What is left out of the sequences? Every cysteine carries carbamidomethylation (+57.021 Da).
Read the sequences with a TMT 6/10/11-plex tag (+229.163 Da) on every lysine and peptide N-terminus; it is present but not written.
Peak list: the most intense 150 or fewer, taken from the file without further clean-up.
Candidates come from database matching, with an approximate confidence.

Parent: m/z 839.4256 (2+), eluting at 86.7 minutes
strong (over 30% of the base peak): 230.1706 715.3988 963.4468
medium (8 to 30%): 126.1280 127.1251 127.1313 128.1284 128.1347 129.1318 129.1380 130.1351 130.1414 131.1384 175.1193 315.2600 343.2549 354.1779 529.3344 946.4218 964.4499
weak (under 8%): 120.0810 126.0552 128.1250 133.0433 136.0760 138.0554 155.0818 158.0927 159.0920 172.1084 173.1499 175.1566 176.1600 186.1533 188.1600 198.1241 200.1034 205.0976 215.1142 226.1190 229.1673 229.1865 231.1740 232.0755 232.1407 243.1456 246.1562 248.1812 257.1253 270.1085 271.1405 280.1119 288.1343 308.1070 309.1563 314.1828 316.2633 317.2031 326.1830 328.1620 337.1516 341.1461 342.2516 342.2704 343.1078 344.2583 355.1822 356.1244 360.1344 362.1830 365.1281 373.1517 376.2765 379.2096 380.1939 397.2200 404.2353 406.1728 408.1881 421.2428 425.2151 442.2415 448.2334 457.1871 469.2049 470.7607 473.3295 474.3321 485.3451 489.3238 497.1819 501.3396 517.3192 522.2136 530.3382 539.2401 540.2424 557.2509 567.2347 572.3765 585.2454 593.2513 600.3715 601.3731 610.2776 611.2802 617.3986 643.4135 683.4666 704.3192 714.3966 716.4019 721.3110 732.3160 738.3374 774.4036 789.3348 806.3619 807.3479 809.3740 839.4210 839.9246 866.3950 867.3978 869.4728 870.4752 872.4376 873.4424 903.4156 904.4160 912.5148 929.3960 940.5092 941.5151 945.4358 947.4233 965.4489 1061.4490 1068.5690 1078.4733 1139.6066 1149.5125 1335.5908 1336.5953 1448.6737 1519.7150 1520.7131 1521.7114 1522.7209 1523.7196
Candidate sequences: {"LWADPGAQACFGR": "99%"}
Elemental formula: C72[13C]4H113N20[15N]O20S; Error: +4.2 ppm; Share of listed intensity explained: 86%; Bonds covered: 12 of 12; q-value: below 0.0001; Protein match: Guanine nucleotide-binding protein G(z) subunit alpha (Gnaz, O70443); Residues: 131-143; Organism: Mus musculus; Order not shown by the fragments: none
Explained peaks: y9 (963.4468), cleaved tag (230.1706), b4 (715.3988), y9 13C (964.4499), b1 (343.2549), a1 (315.2600), tag reporter (128.1347), tag reporter (127.1313), tag reporter (131.1384), tag reporter (129.1380), tag reporter (130.1351), tag reporter (130.1414), tag reporter (129.1318), tag reporter (127.1251), tag reporter (126.1280), tag reporter (128.1284), b2 (529.3344), PGAQ internal (354.1779), y9-NH3 (946.4218), y1 (175.1193), b4 13C (716.4019), PGAQA internal (425.2151), b3 (600.3715), b6 (869.4728), F immonium (120.0810), PGA internal (226.1190), a2 (501.3396), W immonium (159.0920), y1-NH3 (158.0927), PG internal (155.0818), y3-NH3 (362.1830), b7 (940.5092), CF-CO internal (280.1119), cleaved tag 13C (231.1740), y3 (379.2096), p 2+ (839.4210), y5 (610.2776), C(cam) immonium (133.0433), y2 (232.1407), y9-NH3 13C (947.4233), y8 (866.3950), y12 (1335.5908), y4 (539.2401), y2-NH3 (215.1142), PGAQAC internal (585.2454), AQ internal (200.1034), y4-NH3 (522.2136), CF internal (308.1070), y11 (1149.5125), AQ-CO internal (172.1084), b8 (1068.5690), AC internal (232.0755), b1 13C (344.2583), a3 (572.3765), QAC internal (360.1344), y7 (809.3740), y6 (738.3374), a1 13C (316.2633), b2 13C (530.3382), a7 (912.5148), p 2+ 13C (839.9246), WAD internal (373.1517), DPG internal (270.1085), ADPG internal (341.1461), b7 13C (941.5151), y10-NH3 (1061.4490), b3 13C (601.3731), y10 (1078.4733), y12 13C (1336.5953), GAQA internal (328.1620), CFG internal (365.1281), y8 13C (867.3978), FG internal (205.0976), AQA internal (271.1405), y6-NH3 (721.3110), y5-NH3 (593.2513), GAQ internal (257.1253), b9 (1139.6066), b6 13C (870.4752), PGAQ internal 13C (355.1822), y9 13C2 (965.4489), y5 13C (611.2802), tag reporter (128.1250)

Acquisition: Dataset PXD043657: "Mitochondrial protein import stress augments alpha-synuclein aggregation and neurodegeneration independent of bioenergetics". Material from Mus musculus was analysed. Experimental condition: material: spinal cord, Triton X-100 insoluble fraction; extract: 0.5% Triton X-100 insoluble fraction. Digestion was done with trypsin. Instrument | Orbitrap Fusion Lumos.